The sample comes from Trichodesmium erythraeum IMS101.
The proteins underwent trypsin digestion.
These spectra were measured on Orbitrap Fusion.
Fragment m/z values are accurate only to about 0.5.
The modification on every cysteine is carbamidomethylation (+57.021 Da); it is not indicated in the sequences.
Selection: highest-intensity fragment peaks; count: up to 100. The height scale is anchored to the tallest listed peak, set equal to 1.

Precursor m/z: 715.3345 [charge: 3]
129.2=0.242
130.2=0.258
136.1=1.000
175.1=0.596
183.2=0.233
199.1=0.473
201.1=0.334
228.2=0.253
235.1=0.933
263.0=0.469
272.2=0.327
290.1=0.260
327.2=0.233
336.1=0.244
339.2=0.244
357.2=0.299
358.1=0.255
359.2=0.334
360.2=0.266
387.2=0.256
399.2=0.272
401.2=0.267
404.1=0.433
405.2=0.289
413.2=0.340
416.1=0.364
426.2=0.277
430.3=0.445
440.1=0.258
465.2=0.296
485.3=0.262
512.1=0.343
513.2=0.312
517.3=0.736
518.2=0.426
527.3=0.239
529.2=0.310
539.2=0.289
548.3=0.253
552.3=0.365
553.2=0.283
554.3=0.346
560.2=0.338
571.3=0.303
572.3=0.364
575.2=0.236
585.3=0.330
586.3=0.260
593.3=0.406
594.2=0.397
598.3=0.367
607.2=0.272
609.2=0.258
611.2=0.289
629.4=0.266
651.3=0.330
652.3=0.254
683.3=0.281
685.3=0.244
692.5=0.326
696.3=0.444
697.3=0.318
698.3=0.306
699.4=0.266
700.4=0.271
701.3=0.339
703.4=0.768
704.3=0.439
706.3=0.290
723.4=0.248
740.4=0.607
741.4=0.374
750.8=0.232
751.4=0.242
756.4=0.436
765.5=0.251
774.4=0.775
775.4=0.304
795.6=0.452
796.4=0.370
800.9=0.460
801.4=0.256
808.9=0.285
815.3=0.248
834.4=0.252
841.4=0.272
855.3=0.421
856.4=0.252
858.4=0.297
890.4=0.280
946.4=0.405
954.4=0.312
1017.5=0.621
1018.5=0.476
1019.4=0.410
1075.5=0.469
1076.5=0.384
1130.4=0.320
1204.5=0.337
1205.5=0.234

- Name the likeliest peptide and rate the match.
  NGEDIQVLAEGYDFYASPR (99%)

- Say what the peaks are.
  136.1  imm(Y)
175.1  y1
272.2  y2
359.2  y3
399.2  b4-17
416.1  b4
430.3  y4
529.2  b5
593.3  y5
723.4  y6-17
740.4  y6
741.4  y6 isotope
756.4  b7
808.9  y14(2+)
841.4  a8
855.3  y7
856.4  y7 isotope
1018.5  y8
1075.5  y9
1076.5  y9 isotope
1204.5  y10
1205.5  y10 isotope

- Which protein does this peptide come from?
  Peptidase S9, prolyl oligopeptidase active site region (Tery_1371, Q115Z2), residues 155 to 173.